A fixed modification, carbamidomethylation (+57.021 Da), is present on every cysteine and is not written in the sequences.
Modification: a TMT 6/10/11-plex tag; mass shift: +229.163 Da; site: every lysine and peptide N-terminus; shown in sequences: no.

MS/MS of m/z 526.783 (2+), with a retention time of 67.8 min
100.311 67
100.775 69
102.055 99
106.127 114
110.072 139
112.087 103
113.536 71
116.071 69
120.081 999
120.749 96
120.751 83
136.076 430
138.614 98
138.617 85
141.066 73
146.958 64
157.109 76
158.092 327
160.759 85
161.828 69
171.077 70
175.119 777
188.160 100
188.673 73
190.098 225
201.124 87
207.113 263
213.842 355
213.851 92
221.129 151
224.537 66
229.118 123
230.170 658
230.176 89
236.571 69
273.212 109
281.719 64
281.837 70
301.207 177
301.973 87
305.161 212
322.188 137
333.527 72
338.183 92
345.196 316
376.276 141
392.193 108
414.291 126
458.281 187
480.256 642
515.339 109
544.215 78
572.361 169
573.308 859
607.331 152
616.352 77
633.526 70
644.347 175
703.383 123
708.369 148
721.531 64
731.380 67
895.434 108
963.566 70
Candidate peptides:
1) DLDASFR - 99%
PTMs: only the fixed ones
Chemical formula: C43[13C]4H74N11[15N]O15
Theoretical neutral mass: 1051.5501 Da
Share of listed intensity explained: 55%
Backbone bonds with an ion: 6 of 6
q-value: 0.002
Protein match: Inactive selenide, water dikinase-like protein (Sps1, O18373)
Location: 33-39
Species: Drosophila melanogaster
Measured neutral mass: 1051.551 Da
Termini: one end was not made by the enzyme
Annotation: 175.119 is y1 +R; 322.188 is y2 +F; 480.256 is y4 +AS; 708.369 is y6 +LD; 345.196 is b1 +D; 458.281 is b2 +L; 573.308 is b3 +D; 644.347 is b4 +A; 731.380 is b5 +S; 157.109 is y1-H2O; 158.092 is y1-NH3; 305.161 is y2-NH3; 392.193 is y3-NH3; 616.352 is a4; 703.383 is a5; 201.124 is int LD-CO; 229.118 is int LD; 112.087 is imm R-NH3; 120.081 is imm F; 230.170 is whole tag

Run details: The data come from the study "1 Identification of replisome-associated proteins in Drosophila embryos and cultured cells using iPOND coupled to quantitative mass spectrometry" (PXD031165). The specimen is from Drosophila melanogaster. Conditions of this sample: material: whole embryos; time: 3-5 h after egg laying (post-MZT); extract: iPOND streptavidin pull-down of EdU-labelled nascent chromatin; multiplexed conditions: EdU pulse and thymidine chase replicates. The protease used was trypsin. Method used for fragmentation: HCD.